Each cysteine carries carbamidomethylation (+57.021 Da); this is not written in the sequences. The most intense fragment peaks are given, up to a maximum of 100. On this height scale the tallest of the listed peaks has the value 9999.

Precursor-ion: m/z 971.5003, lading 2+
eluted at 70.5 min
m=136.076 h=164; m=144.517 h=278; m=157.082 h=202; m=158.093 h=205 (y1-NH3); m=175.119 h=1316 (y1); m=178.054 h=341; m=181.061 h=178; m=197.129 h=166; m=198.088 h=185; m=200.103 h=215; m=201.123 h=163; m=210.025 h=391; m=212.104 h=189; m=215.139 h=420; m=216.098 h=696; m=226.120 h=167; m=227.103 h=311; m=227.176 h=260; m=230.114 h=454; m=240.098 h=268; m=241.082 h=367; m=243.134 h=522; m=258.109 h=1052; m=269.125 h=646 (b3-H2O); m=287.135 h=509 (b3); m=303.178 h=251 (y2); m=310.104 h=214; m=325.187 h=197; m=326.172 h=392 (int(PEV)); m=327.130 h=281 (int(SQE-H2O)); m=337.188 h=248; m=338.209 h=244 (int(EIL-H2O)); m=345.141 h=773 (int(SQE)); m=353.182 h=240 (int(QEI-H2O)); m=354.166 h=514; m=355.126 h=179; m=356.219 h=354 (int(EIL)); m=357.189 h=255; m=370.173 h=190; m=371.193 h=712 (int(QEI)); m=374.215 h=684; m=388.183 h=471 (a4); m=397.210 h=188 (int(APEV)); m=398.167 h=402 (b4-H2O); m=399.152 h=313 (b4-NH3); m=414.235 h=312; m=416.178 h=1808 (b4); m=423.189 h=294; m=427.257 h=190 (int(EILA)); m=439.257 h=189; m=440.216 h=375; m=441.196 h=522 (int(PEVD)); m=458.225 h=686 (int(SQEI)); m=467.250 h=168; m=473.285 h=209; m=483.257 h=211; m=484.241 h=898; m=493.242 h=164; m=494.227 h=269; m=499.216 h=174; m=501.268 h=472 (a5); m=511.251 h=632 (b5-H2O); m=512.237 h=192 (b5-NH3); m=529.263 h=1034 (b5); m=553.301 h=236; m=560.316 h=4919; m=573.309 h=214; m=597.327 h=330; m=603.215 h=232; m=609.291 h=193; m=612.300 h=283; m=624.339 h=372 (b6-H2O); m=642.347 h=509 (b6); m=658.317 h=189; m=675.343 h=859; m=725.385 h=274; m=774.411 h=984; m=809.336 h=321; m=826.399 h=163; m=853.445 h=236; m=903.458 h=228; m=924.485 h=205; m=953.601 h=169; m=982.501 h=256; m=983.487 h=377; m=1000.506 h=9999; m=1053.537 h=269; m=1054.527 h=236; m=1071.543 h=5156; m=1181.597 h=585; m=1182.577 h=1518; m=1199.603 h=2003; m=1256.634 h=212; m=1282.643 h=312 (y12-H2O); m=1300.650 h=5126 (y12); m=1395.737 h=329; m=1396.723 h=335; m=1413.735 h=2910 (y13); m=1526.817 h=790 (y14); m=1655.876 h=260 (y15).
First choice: ASQEILAQAPEVDSVTQR, probability 0.90
Modified residues: none; Theoretical neutral mass: 1940.9803 Da; Precursor error: +2.9 ppm; Bond coverage: 6 of 17; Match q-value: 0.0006; Measured neutral mass: 1940.986 Da; Order not shown by the fragments: A1-Q3, A7-T16

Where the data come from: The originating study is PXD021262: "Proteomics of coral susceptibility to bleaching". Sample conditions: organism: Montipora capitata; material: coral tissue and skeletal matrix. Peptides were produced with trypsin as the protease. The peptide ions were fragmented by HCD; the mass spectrometer was Q Exactive.